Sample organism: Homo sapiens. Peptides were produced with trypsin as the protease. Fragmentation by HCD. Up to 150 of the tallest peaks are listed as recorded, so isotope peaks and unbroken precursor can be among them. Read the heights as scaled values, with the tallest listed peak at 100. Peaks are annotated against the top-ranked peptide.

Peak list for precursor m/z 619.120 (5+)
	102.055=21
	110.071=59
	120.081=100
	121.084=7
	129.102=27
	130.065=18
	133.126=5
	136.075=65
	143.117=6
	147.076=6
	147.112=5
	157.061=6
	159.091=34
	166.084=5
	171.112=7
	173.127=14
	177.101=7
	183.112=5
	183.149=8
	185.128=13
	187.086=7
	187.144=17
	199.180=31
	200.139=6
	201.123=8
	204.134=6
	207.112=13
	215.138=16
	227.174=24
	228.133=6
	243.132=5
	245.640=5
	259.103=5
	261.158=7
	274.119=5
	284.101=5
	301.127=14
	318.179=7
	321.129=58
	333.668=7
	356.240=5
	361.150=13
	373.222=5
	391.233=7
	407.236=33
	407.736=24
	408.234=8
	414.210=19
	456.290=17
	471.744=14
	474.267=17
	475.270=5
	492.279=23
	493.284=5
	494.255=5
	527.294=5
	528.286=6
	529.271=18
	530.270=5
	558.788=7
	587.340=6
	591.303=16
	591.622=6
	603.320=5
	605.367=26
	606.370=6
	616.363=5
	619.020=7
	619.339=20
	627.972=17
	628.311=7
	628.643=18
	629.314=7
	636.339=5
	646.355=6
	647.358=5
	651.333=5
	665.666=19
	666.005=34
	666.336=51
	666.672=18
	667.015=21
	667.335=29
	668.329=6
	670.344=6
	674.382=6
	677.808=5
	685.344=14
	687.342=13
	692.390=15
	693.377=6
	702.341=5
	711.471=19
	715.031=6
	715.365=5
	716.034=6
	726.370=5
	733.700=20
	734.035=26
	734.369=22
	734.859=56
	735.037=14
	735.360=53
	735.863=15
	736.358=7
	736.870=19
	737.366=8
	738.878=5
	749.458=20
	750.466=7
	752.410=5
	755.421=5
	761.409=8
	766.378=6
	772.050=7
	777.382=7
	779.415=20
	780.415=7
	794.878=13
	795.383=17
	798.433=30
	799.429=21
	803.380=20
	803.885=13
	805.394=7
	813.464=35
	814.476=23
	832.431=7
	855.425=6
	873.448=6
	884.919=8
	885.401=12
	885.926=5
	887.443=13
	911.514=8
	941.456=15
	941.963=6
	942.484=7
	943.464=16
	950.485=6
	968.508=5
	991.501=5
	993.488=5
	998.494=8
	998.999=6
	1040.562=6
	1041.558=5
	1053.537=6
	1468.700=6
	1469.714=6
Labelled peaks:
110.071 → imm(H)
120.081 → imm(F)
121.084 → imm(F) isotope
129.102 → y1-H2O
136.075 → imm(Y)
147.112 → y1
173.127 → internal VT-CO
183.112 → internal VT-H2O
187.144 → internal TL-CO
199.180 → internal LL-CO
200.139 → internal IN-CO
201.123 → internal VT
204.134 → y2
215.138 → internal TL
227.174 → internal LL
228.133 → internal IN
259.103 → internal SNG
261.158 → internal FL
301.127 → internal YH
318.179 → internal GFL
333.668 → y6++
373.222 → b3-H2O
391.233 → b3
414.210 → internal LYH
471.744 → y8++
474.267 → b4-H2O
475.270 → b4-H2O isotope
492.279 → b4
493.284 → b4 isotope
527.294 → internal LLYH
529.271 → y5
530.270 → y5 isotope
587.340 → b5-H2O
603.320 → b16+++
605.367 → b5
606.370 → b5 isotope
627.972 → y16+++
628.311 → y16+++ isotope
665.666 → y17+++
666.005 → y17+++ isotope
666.336 → y6
667.335 → y6 isotope
674.382 → b6-H2O
677.808 → y12-NH3++
692.390 → b6
733.700 → y19+++
734.035 → y19+++ isotope
734.369 → y19+++ 2nd isotope
734.859 → y13++
735.360 → y13++ isotope
735.863 → y13++ 2nd isotope
736.358 → y13++ 3rd isotope
761.409 → b7-H2O
779.415 → b7
780.415 → b7 isotope
794.878 → y14-NH3++
795.383 → y14-NH3++ isotope
803.380 → y14++
803.885 → y14++ isotope
884.919 → y15++
941.456 → y16++
941.963 → y16++ isotope
942.484 → y8
950.485 → b9
1468.700 → y13
1469.714 → y13 isotope
ID: KYVTLSSNGFLLYHPSINDYIHSTHGK (99%)
Chemical formula: C142H211N37O41
Cleavages seen: 18 of 26
Observed mass: 3090.564 Da